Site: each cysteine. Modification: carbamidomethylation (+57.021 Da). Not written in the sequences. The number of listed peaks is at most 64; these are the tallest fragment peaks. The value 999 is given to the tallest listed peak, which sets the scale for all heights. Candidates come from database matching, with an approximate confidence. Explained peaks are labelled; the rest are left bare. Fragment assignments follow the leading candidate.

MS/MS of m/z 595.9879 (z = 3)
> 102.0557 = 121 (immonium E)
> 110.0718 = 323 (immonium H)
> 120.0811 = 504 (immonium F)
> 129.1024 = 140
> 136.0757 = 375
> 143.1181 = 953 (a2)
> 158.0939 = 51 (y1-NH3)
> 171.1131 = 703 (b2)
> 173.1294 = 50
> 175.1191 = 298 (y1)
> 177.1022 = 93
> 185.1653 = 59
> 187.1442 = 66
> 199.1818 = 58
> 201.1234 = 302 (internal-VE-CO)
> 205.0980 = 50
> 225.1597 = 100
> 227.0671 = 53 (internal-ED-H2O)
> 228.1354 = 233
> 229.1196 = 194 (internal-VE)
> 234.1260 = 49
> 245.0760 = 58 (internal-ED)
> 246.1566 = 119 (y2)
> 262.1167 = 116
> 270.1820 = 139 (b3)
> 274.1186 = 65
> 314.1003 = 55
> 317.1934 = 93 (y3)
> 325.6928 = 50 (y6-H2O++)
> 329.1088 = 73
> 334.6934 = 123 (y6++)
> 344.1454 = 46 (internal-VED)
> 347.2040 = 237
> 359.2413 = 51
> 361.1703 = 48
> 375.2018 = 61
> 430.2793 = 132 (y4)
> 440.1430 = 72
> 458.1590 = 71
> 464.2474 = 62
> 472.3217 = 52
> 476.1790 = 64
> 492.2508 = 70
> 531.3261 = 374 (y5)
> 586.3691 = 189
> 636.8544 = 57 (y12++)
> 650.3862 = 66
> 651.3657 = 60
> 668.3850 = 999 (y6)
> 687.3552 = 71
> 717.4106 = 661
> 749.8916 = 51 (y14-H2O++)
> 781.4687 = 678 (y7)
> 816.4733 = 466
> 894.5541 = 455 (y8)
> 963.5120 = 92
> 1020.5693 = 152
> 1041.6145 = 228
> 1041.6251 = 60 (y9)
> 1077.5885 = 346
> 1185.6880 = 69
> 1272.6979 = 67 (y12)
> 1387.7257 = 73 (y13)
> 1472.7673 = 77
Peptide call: GLVEDSGSFLIHTLAAR 99%
Chemical formula: C79H128N22O25
Calculated mass: 1784.9421 Da
Error: -0.1 ppm
Species: Rattus norvegicus
Neutral mass: 1784.942 Da
Residues the ladder does not order: G1-L2, S6-S8

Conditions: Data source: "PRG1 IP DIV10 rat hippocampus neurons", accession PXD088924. The sample was sourced from Rattus norvegicus. Neurons lysed in NP-40 buffer; overnight immunoprecipitation with anti-PRG1 or IgG isotype control, protein A/G beads, Laemmli elution, SDS-PAGE; LC-MS/MS on Q Exactive HF-X. Sample conditions: material: primary hippocampal neurons, immunoprecipitate; time: 10 days in vitro. Proteins were subjected to digestion with trypsin. Instrument | Q Exactive HF-X. Note that fragments of known charge are reported as if singly charged.